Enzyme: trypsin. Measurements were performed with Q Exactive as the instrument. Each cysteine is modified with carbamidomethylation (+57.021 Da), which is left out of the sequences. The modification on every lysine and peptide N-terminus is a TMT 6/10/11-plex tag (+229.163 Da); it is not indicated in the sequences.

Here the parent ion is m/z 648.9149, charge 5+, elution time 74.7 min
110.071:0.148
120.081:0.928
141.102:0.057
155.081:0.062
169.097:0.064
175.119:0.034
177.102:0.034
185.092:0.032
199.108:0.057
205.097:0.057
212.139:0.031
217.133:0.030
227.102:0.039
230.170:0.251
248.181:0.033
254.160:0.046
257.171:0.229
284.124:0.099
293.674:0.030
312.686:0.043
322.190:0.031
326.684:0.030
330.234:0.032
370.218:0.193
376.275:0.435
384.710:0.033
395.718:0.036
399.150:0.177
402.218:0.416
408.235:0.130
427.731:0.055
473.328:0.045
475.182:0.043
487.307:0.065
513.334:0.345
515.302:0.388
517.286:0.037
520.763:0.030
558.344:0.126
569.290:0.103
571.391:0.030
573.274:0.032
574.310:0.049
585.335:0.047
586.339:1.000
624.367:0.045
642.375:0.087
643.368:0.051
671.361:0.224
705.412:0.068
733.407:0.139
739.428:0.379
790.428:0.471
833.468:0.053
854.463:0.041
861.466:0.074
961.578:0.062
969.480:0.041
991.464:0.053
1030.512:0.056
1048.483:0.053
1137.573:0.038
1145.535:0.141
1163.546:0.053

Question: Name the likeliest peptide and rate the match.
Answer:
- GDLAFGAPGPRPPS[Phospho]PFDDPADDPEHK: 0.99

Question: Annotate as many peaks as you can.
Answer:
y1	376.28
y2	513.33
y2 2+	257.17
y3	642.38
y4	739.43
y4 2+	370.22
y5	854.46
y5 2+	427.73
y6	969.48
y7 2+	520.76
y8	1137.57
y8 2+	569.29
b2	402.22
b3	515.30
b4	586.34
b5	733.41
b6	790.43
b7	861.47
y3-H2O	624.37
y3-H2O 2+	312.69
a3	487.31
a4	558.34
a5	705.41
a7	833.47
int. AP-CO	141.10
int. PG	155.08
int. AP	169.10
int. FG-CO	177.10
int. PE-CO	199.11
int. FG	205.10
int. PE	227.10
int. PR	254.16
int. DPA	284.12
int. DDPA	399.15
int. PGPR	408.24
int. PFDD	475.18
Imm-H	110.07
Imm-F	120.08
whole tag	230.17

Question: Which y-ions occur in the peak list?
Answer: y1, y2, y3, y4, y5, y6, y7 and y8.